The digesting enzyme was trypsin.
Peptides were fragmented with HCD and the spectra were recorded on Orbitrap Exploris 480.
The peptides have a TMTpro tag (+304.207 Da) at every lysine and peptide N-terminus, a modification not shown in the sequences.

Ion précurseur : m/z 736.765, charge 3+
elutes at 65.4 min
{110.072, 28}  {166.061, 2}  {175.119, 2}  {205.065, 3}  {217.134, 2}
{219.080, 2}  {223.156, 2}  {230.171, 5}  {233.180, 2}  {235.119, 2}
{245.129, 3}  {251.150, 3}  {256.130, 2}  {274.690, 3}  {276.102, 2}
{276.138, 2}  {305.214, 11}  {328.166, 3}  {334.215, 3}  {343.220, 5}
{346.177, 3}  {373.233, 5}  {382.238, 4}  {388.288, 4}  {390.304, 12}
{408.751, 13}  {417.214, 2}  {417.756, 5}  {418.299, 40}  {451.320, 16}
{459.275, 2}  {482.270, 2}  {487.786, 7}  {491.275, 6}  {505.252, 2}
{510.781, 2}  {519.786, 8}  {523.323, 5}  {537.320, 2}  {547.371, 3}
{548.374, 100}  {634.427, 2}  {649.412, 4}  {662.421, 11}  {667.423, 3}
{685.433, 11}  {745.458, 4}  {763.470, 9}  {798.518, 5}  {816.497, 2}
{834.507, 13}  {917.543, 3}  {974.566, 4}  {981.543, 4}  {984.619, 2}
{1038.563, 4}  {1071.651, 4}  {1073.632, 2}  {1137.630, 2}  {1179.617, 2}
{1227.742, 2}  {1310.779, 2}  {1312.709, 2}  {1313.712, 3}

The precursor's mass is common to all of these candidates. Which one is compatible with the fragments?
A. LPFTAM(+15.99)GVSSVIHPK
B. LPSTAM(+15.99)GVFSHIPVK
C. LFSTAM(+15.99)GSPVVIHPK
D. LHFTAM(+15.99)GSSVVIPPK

LPFTAM(+15.99)GVSSVIHPK, labeled A.

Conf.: 99%
Fragment ions:
m/z 548.374: y2
m/z 418.299: b1
m/z 110.072: immonium H
m/z 451.320: y1
m/z 834.507: b5
m/z 390.304: a1
m/z 685.433: y3
m/z 305.214: tag ion
m/z 662.421: b3
m/z 763.470: b4
m/z 343.220: y3(2+)
m/z 798.518: y4
m/z 1071.651: y7
m/z 974.566: b7-64
m/z 745.458: b4-18
m/z 981.543: b6
m/z 1038.563: b7
m/z 205.065: int M(+15.99)G
m/z 667.423: y3-18
m/z 346.177: int PFT
m/z 274.690: y2(2+)
m/z 328.166: int PFT-18
m/z 251.150: int IH
m/z 917.543: b6-64
m/z 245.129: int PF
m/z 217.134: int PF-28
m/z 235.119: int HP
m/z 816.497: b5-18
m/z 1073.632: b8-64
m/z 634.427: a3
m/z 219.080: int AM(+15.99)
m/z 223.156: int IH-28
m/z 984.619: y6
m/z 276.102: int AM(+15.99)G
m/z 1227.742: y9
m/z 1137.630: b8
m/z 1310.779: y10-64
m/z 417.214: int PFTA